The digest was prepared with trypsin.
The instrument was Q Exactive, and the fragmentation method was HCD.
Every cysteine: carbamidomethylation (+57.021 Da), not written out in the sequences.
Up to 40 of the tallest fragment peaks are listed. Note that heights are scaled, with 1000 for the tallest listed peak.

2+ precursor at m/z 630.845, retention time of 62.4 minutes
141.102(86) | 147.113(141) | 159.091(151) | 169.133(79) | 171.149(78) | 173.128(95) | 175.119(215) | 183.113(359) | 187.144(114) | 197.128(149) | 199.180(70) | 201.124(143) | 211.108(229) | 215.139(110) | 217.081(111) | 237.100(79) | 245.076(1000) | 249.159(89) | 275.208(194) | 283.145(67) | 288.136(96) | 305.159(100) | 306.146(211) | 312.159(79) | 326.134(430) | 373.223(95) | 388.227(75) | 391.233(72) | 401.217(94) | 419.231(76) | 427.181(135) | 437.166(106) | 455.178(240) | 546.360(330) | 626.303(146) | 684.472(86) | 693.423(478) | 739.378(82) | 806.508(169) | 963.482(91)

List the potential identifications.
(pyro)-QVDELFGTLKK [99%]

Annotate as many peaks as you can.
y1 (147.11); y2 (275.21); y5 (546.36); y6 (693.42); y7 (806.51); b2 (211.11); b3 (326.13); b4 (455.18); b4-H2O (437.17); a2 (183.11); a4 (427.18); internal FGT-H2O (288.14); internal FGT (306.15); internal LFGT (419.23)

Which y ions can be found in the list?
y1, y2, y5, y6 and y7.

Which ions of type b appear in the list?
b2, b3 and b4.